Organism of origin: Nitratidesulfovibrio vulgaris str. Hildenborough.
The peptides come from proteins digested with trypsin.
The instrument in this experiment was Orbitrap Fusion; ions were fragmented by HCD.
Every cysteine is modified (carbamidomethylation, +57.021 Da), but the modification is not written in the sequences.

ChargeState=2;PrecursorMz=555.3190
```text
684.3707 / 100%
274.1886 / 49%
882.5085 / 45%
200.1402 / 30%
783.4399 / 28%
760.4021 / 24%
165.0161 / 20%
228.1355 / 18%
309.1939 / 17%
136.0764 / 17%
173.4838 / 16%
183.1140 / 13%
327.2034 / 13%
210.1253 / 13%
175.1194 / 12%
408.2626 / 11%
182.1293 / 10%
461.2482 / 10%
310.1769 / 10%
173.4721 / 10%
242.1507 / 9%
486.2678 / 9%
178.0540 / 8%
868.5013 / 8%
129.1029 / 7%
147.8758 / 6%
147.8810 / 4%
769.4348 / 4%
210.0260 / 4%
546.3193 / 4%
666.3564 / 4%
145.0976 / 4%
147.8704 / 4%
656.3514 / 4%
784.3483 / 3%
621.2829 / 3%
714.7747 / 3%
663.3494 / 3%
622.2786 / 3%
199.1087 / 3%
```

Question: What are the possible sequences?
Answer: QVVVPTPDVR
Probability correct: 99%
Alternatives: none

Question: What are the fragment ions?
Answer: 175.12 (y1) | 199.11 (internal-PT) | 200.14 (a2) | 210.13 (b2-H2O) | 228.14 (b2) | 274.19 (y2) | 309.19 (b3-H2O) | 310.18 (b3-NH3) | 327.20 (b3) | 408.26 (b4-H2O) | 486.27 (y4) | 546.32 (prec-H2O^2) | 666.36 (y6-H2O) | 684.37 (y6) | 783.44 (y7) | 882.51 (y8)

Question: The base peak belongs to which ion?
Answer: m/z 684.3707 is identified as y6, representing the last 6 residues (PTPDVR), charge 1+.